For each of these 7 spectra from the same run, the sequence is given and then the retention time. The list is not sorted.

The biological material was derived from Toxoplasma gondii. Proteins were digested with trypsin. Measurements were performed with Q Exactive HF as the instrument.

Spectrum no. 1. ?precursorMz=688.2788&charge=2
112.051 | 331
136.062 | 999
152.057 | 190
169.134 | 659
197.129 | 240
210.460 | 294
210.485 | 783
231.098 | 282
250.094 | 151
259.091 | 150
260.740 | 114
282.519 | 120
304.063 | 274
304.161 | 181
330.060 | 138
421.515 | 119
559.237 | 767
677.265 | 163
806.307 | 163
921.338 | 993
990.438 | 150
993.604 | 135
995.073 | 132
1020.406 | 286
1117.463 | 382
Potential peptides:
1. EEPVDEDEEER (prob. 99%)
Peak assignments: y2 (304.161), y5 (677.265), y6 (806.307), y7 (921.338), y8 (1020.406), y9 (1117.463), y9 2+ (559.237), b2 (259.091), a2 (231.098), internal-PV-CO (169.134), internal-PV (197.129)
Eluted at 13.4 min

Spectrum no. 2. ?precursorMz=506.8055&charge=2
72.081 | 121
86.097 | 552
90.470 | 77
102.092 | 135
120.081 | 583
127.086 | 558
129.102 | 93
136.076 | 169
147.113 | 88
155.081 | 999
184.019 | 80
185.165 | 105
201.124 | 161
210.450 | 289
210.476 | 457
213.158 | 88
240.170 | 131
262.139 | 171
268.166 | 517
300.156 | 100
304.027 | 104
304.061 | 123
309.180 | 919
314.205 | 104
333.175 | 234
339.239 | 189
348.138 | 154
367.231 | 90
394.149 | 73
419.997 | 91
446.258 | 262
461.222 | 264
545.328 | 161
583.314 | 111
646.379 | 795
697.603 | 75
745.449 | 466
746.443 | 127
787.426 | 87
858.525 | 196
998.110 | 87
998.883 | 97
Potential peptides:
1. GPLVTVLADK (prob. 99%)
Peak assignments: y1 (147.113), y2 (262.139), y3 (333.175), y4 (446.258), y5 (545.328), y6 (646.379), y7 (745.449), y8 (858.525), b2 (155.081), b3 (268.166), b4 (367.231), y1-H2O (129.102), a2 (127.086), a3 (240.170), a4 (339.239), internal-LV-CO (185.165), internal-VT (201.124), internal-LV (213.158), internal-LAD (300.156), internal-LVT (314.205), V immonium (72.081), L/I immonium (86.097)
Eluted at 47.2 min

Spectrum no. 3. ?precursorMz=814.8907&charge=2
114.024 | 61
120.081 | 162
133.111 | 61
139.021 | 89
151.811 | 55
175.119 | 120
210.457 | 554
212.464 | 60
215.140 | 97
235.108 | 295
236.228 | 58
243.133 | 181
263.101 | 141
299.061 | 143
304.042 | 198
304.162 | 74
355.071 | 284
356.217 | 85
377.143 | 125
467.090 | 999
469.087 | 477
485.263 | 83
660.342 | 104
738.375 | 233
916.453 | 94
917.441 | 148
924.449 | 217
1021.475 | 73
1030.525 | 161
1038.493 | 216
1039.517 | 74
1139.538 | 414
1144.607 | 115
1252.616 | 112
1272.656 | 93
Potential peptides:
1. DFNLTNWSYALER (prob. 99%)
Peak assignments: y1 (175.119), y2 (304.162), y6 (738.375), y7 (924.449), y8 (1038.493), y9 (1139.538), y10 (1252.616), b2 (263.101), b3 (377.143), y8-NH3 (1021.475), a2 (235.108), F immonium (120.081)
Eluted at 93.1 min

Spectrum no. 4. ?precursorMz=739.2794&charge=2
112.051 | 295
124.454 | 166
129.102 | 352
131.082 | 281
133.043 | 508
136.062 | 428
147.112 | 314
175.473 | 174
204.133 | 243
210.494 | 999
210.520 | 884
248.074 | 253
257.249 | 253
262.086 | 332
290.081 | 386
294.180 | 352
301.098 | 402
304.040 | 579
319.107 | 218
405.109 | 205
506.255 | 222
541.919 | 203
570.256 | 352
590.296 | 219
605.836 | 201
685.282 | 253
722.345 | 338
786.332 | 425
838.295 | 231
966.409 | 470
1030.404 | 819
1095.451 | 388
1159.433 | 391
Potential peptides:
1. ASC(cam)EDETDM(ox)EFK (prob. 99%)
Peak assignments: y1 (147.112), y2 (294.180), y4 (570.256), y5 (685.282), y6 (786.332), y8 (1030.404), y9 (1159.433), b3 (319.107), y1-H2O (129.102), y4-CH4SO (506.255), y8-CH4SO (966.409), y9-CH4SO (1095.451), b3-H2O (301.098), a2 (131.082), internal-C(cam)ED (405.109), C(cam) immonium (133.043)
Eluted at 17.8 min

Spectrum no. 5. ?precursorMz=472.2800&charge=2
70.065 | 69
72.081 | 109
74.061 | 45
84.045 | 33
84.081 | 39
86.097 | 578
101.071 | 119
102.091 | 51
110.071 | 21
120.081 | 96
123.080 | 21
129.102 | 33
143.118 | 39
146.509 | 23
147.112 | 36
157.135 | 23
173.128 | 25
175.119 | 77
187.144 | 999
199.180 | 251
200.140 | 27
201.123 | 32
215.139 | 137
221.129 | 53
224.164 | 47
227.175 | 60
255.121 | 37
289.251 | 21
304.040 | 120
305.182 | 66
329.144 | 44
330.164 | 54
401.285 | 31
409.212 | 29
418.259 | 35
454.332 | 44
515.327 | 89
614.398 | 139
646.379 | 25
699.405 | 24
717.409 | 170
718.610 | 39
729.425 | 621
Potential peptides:
1. TIDVNLLR (prob. 98%)
Peak assignments: y1 (175.119), y3 (401.285), y4 (515.327), y5 (614.398), y6 (729.425), b2 (215.139), b3 (330.164), a1 (74.061), a2 (187.144), internal-LL-CO (199.180), internal-LL (227.175), internal-DVN (329.144), V immonium (72.081), L/I immonium (86.097)
Eluted at 52.6 min

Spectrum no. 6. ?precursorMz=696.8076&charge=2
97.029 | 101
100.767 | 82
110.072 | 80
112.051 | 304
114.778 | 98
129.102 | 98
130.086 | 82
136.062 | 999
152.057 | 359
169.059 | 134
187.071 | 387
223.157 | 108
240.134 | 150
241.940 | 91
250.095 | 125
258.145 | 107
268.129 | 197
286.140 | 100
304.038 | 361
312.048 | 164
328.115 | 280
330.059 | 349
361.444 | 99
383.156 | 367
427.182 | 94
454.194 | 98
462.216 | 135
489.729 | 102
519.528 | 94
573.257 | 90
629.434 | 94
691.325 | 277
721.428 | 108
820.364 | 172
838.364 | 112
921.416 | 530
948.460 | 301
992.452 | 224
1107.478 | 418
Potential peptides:
1. EGVDATETQDAEK (prob. 99%)
Peak assignments: y4 (462.216), y6 (691.325), y7 (820.364), y8 (921.416), y9 (992.452), y10 (1107.478), b2 (187.071), b3 (286.140), b6 (573.257), y1-H2O (129.102), y1-NH3 (130.086), b2-H2O (169.059), b3-H2O (268.129), b4-H2O (383.156), b5-H2O (454.194), a3 (258.145)
Eluted at 12.7 min

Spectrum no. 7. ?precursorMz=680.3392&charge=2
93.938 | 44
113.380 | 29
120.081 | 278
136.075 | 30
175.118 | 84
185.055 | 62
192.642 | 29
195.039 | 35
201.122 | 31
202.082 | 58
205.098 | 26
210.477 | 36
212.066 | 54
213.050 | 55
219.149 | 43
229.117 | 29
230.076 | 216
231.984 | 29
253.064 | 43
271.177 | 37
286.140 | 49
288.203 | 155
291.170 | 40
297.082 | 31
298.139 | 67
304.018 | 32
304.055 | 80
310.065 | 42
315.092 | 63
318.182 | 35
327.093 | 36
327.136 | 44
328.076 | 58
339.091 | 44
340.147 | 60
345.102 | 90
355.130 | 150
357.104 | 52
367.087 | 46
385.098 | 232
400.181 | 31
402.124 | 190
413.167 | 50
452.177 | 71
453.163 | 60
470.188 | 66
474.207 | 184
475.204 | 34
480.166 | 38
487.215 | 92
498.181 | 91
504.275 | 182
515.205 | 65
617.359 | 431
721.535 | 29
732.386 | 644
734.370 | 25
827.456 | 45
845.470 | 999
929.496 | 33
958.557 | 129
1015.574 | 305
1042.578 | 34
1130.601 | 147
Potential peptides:
1. DNDGLLDLSEIR (prob. 99%)
Peak assignments: y1 (175.118), y2 (288.203), y4 (504.275), y5 (617.359), y6 (732.386), y7 (845.470), y8 (958.557), y9 (1015.574), y10 (1130.601), b2 (230.076), b3 (345.102), b4 (402.124), b5 (515.205), y2-NH3 (271.177), y7-H2O (827.456), b2-H2O (212.066), b2-NH3 (213.050), b3-H2O (327.093), b3-NH3 (328.076), b4-NH3 (385.098), b5-NH3 (498.181), a2 (202.082), a5 (487.215), internal-LS (201.122), internal-LD (229.117), internal-DGL (286.140), internal-NDGL (400.181)
Eluted at 76.6 min